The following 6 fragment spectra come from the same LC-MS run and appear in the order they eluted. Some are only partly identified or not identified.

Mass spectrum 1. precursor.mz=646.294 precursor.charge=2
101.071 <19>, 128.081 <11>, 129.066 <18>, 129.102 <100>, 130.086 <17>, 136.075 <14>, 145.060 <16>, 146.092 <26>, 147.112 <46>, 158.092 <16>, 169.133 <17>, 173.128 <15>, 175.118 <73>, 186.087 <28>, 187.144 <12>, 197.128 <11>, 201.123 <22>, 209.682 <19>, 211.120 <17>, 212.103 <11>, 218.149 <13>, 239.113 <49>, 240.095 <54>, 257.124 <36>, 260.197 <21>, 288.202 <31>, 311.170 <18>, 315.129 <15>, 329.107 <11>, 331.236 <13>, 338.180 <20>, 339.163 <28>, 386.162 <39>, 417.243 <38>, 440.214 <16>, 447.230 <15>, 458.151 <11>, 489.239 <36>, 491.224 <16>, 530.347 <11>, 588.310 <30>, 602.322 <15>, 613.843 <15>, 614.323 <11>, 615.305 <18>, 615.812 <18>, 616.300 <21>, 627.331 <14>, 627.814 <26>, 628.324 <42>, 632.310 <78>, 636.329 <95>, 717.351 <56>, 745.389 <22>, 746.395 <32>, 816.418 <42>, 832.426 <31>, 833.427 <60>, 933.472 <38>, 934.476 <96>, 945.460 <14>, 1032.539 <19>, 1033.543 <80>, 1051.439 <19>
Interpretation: SGSDEVQ[Deamidated]VGQQ[Deamidated]R, probability 60%; else SGSDEVQ[Deamidated]VGQ[Deamidated]QR, probability 40%
Measured neutral mass: 1290.573 Da
Fragment ions under the best match: y1 at 175.118 | y4 at 489.239 | y5 at 588.310 | y6 at 717.351 | y7 at 816.418 | y8 at 945.460 | b2 at 145.060 | y1-NH3 at 158.092 | b4-H2O at 329.107 | b5-H2O at 458.151 | immonium Q at 101.071

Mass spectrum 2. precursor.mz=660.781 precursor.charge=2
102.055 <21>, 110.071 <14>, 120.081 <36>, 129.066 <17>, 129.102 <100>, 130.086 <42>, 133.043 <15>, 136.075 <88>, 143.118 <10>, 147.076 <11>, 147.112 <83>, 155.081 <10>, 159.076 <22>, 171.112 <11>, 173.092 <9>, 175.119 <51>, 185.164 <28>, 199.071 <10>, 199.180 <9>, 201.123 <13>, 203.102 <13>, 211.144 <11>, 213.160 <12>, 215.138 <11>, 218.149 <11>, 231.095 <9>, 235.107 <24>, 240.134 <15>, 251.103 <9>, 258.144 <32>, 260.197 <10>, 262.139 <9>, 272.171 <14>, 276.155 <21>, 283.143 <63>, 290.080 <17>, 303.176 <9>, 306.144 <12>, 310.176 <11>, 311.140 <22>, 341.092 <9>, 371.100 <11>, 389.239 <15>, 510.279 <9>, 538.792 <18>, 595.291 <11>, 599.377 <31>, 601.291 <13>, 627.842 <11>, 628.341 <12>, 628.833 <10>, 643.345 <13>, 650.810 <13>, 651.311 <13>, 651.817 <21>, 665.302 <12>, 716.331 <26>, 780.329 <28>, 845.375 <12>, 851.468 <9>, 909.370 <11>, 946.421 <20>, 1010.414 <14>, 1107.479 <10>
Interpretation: YFTEN[Deamidated]GSGAAM[Oxidation]R, probability 70%
Measured neutral mass: 1319.547 Da
Fragment ions: y1 at 175.119 | y7 at 665.302 | y8 at 780.329 | y9 at 909.370 | y10 at 1010.414 | b2 at 311.140 | y8-CH4SO at 716.331 | y9-CH4SO at 845.375 | y10-CH4SO at 946.421 | a2 at 283.143 | immonium E at 102.055 | immonium F at 120.081 | immonium Y at 136.075

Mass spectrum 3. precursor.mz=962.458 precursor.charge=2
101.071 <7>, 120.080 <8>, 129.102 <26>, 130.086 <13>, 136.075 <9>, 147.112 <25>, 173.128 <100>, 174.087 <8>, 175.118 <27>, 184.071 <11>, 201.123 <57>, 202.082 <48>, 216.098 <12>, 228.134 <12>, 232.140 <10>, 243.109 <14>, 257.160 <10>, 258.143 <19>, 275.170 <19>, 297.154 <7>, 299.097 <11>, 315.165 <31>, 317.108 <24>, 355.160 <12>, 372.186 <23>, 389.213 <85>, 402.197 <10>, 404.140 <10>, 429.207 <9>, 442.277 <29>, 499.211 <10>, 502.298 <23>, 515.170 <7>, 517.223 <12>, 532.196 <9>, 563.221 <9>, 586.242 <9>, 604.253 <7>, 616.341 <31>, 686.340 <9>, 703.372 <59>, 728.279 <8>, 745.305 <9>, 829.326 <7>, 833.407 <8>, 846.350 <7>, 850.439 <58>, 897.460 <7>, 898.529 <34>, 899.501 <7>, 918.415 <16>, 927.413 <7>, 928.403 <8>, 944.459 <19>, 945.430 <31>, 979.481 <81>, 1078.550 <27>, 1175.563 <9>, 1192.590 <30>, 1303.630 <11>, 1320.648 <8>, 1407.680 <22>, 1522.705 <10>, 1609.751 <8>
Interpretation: GSAVWCQNVKTASDCGAVK, probability 90%
Molecular formula: C80H130N24O27S2 | Theoretical neutral mass: 1922.8979 Da | Measured neutral mass: 1922.901 Da | Stretches of unproven order: G1-A3, W5-C6, K10-V18
Fragment ions: y1 at 147.112 | y10 at 979.481 | y11 at 1078.550 | y12 at 1192.590 | y13 at 1320.648 | y15 at 1609.751 | b3 at 216.098 | b4 at 315.165 | b6 at 604.253 | b8 at 846.350 | b9 at 945.430 | y1-H2O at 129.102 | y1-NH3 at 130.086 | y12-NH3 at 1175.563 | y13-NH3 at 1303.630 | b4-H2O at 297.154 | b6-H2O at 586.242 | b8-NH3 at 829.326 | b9-H2O at 927.413 | b9-NH3 at 928.403 | GAV internal at 228.134 | SAV internal at 258.143 | VWCQ internal at 517.223 | WCQN internal at 532.196 | immonium Q at 101.071

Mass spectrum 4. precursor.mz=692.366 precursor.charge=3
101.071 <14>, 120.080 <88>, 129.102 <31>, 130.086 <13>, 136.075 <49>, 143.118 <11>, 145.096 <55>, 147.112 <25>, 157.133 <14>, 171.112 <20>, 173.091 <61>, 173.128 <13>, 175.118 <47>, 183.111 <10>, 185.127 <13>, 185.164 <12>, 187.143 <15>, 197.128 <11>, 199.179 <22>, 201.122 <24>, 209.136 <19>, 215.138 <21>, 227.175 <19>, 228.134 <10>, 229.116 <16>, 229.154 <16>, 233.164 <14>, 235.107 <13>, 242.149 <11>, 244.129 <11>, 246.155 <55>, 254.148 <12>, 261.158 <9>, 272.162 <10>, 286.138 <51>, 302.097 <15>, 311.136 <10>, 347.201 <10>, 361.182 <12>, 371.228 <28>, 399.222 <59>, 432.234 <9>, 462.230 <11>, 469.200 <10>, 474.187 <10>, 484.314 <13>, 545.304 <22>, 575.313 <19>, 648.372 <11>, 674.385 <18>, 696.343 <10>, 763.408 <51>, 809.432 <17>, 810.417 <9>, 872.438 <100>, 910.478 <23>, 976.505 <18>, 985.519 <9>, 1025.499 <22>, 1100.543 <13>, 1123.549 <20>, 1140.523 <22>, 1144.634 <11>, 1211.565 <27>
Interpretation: ITGLPDNQIFGSGTVLDTAR, probability 90%
Molecular formula: C90H147N25O31 | Theoretical neutral mass: 2074.0695 Da | Measured neutral mass: 2074.076 Da | Stretches of unproven order: I1-T2, L4-F10, G11-T14
Fragment ions: y1 at 175.118 | y2 at 246.155 | y3 at 347.201 | y4 at 462.230 | y5 at 575.313 | y6 at 674.385 | y10 at 976.505 | b2 at 215.138 | b3 at 272.162 | b2-H2O at 197.128 | b3-H2O at 254.148 | a2 at 187.143 | GTVL internal at 371.228 | immonium Q at 101.071 | immonium F at 120.080

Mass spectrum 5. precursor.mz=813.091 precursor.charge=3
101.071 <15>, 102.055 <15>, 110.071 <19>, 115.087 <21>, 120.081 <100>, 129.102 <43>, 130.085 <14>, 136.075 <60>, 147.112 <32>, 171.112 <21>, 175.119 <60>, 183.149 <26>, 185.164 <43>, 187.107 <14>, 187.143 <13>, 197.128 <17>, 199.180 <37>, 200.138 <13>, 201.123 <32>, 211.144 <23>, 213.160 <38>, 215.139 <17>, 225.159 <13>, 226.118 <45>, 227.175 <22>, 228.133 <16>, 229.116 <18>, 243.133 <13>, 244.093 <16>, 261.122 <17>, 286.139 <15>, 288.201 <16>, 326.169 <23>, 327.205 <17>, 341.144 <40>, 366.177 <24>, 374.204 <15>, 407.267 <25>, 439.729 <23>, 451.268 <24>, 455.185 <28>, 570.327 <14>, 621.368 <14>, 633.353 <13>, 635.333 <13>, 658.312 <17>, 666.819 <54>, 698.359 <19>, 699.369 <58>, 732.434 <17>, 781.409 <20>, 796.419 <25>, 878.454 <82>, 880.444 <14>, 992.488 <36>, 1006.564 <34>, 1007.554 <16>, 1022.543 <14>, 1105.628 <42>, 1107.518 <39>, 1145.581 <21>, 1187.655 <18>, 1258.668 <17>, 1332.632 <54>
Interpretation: AVQ[Deamidated]ESAAQLSMTLKVQEYPTLK selected as M+1, probability 15%; else AVQ[Deamidated]ESAAQ[Deamidated]LSMTLKVQEYPTLK, probability 10%; else AVQESAAQ[Deamidated]LSMTLKVQEYPTLK selected as M+1, probability 10%
Measured neutral mass: 2436.251 Da (M+1 peak)
Fragment ions under the best match: y1 at 147.112 | y5 at 621.368 | y7 at 878.454 | y7^2+ at 439.729 | y9 at 1105.628 | b2 at 171.112 | b7 at 658.312 | b21^2+ at 1145.581 | y1-H2O at 129.102 | y1-NH3 at 130.085 | immonium Q at 101.071 | immonium E at 102.055 | immonium Y at 136.075

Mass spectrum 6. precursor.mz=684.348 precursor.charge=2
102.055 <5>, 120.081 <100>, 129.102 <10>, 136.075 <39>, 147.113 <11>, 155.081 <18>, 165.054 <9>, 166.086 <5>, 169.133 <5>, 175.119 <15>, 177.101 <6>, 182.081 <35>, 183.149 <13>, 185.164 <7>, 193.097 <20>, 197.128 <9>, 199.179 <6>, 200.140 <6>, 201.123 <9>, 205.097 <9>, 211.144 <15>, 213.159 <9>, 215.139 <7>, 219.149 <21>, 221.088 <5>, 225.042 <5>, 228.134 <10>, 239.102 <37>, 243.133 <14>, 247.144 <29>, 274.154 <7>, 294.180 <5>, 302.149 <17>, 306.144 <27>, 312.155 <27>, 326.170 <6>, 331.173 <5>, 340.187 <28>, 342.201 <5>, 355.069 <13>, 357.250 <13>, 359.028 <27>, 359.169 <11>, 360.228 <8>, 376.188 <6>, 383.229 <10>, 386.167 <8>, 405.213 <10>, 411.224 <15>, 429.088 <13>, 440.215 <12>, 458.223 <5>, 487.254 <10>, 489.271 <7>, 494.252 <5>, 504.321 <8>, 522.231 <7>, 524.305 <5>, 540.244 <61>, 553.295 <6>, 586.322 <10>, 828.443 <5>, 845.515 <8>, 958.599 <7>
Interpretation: FVLEPLEPGFGY, probability 99%
Molecular formula: C68H94N12O18 | Theoretical neutral mass: 1366.6809 Da | Measured neutral mass: 1366.681 Da | Stretches of unproven order: F1-V2, L6-E7, P8-G9
Fragment ions: y1 at 182.081 | y2 at 239.102 | y3 at 386.167 | y5 at 540.244 | b2 at 247.144 | b3 at 360.228 | b4 at 489.271 | b5 at 586.322 | b7 at 828.443 | a2 at 219.149 | PGF internal at 302.149 | LEP internal at 340.187 | VLE internal at 342.201 | PGFG internal at 359.169 | immonium E at 102.055 | immonium F at 120.081 | immonium Y at 136.075

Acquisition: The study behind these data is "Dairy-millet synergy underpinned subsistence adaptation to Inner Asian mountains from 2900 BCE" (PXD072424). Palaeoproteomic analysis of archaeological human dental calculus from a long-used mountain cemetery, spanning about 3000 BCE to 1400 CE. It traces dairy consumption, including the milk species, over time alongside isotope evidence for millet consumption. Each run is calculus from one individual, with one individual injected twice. Sample conditions: organism: Homo sapiens; material: dental calculus; extract: EDTA demineralization, FASP tryptic digest. The protein sample was treated with trypsin for digestion. Spectra from Q Exactive HF.